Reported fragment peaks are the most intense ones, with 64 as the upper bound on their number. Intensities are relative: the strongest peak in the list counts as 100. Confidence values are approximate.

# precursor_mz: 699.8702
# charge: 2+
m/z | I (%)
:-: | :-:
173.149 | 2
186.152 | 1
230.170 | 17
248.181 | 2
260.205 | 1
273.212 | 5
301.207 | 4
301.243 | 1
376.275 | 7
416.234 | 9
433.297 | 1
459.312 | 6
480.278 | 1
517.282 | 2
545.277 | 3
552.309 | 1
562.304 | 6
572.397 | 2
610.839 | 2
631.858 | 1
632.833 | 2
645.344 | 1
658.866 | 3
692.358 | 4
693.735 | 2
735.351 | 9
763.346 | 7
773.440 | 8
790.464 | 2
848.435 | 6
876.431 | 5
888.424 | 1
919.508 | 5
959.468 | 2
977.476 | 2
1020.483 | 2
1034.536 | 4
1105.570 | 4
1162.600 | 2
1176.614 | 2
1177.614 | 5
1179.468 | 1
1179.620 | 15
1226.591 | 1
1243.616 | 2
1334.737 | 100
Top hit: (+229.16)-ADEW(+31.99)LM(+15.99)K(+229.16) (good)
Elemental formula: C56[13C]8H101N11[15N]2O19S | Theoretical neutral mass: 1397.7266 Da | Neutral mass: 1397.726 Da | Order not fixed by the main ion series: none
Fragment assignments:
ion	m/z
whole tag	230.170
b2	416.234
a4	735.351
y1	376.275
b4	763.346
y2-CH4SO	459.312
a5	848.435
b5	876.431
a1	273.212
y5-CH4SO	919.508
b1	301.207
y6-CH4SO	1034.536
b3	545.277
y3-CH4SO	572.397
b6-CH4SO	959.468
y4-CH4SO	790.464
a3	517.282

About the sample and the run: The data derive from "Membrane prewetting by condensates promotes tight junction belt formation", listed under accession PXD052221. Sampled organism(s): Canis lupus familiaris. Sample conditions: strain: MDCK-II. The proteins were cleaved with trypsin. What were the spectra measured on? Orbitrap Fusion Lumos.